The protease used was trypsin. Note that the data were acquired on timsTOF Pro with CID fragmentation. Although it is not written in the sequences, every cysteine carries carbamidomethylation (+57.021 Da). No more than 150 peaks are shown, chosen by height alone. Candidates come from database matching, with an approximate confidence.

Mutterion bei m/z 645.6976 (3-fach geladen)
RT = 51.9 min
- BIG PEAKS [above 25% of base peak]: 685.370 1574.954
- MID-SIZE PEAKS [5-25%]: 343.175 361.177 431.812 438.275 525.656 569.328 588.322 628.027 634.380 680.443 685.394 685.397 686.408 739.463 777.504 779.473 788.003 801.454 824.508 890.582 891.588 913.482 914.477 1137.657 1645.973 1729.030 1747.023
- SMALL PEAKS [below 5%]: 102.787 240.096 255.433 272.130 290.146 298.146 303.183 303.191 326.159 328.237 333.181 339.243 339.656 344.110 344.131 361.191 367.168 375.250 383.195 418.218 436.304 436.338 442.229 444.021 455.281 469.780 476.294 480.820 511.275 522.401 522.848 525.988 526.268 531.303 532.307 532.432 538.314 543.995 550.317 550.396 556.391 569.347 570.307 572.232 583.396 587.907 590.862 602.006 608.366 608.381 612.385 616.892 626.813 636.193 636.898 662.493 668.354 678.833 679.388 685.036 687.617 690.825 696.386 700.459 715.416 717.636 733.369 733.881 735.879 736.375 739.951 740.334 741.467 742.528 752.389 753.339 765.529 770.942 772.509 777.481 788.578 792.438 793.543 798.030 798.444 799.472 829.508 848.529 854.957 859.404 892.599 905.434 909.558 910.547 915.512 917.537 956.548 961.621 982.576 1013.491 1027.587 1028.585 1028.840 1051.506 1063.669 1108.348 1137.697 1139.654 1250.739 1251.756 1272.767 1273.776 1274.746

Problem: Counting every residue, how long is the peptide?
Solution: 18 amino acid residues.

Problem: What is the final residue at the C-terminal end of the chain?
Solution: Arginine (R).

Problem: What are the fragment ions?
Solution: 303.183 y2 +QR; 531.303 y4 +LD; 588.322 y5 +G; 685.370 y6 +P; 798.444 y7 +L; 913.482 y8 +D; 1139.654 y10 +LI; 634.380 y11(2+) +K; 1574.954 y14 +PPL; 1645.973 y15 +A; 1747.023 y16 +T; 917.537 y17(2+) +S; 361.177 b4; 668.354 b7 +PPL; 909.558 b9 +KL; 455.281 b9(2+); 1137.657 b11 +ID; 569.328 b11(2+); 1250.739 b12 +L; 570.307 y5-H2O; 779.473 y14-NH3(2+); 1729.030 y16-H2O; 272.130 b3-H2O; 333.181 a4; 339.243 PLK internal; 383.195 DLPG internal; 680.443 PLKLID internal; 914.477 y8 iso1

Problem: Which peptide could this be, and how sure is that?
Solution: TSTAPPLKLIDLPGLDQR - 0.99

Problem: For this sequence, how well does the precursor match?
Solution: The computed m/z is 645.7018; the error is therefore -6.6 ppm.

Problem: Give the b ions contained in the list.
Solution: b4, b7, b9, b11 and b12.

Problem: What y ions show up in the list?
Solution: y2, y4, y5, y6, y7, y8, y10, y11, y14, y15, y16 and y17.